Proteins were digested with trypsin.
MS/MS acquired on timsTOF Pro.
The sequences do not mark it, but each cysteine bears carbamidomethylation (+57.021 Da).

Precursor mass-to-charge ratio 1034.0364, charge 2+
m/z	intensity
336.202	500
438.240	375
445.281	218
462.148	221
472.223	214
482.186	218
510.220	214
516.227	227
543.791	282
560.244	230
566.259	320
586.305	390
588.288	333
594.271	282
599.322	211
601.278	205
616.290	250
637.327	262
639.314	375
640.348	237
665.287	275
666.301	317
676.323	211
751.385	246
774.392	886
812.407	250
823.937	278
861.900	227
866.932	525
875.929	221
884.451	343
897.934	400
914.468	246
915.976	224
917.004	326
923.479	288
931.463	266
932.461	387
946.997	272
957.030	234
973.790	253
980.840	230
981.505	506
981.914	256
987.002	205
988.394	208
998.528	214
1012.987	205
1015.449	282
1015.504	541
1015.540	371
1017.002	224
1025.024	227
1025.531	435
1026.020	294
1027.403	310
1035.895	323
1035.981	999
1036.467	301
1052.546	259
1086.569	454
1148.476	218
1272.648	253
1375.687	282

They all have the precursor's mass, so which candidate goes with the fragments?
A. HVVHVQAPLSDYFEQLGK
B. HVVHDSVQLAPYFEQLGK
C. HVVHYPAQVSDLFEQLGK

Option B. Matched b and y fragment ions: 6 for A, 13 for B and 5 for C.

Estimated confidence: 99%
Peak labels:
b3+: 336.20
y4+: 445.28
b10++: 543.79
b5+: 588.29
b7+: 774.39
b15-H2O++: 866.93
b15++: 875.93
y7+: 884.45
y16++: 915.98
b16-H2O++: 923.48
b16++: 932.46
y8+: 981.51
b9+: 1015.54
parent-H2O++: 1025.02
parent-NH3++: 1025.53
y9+: 1052.55
b10+: 1086.57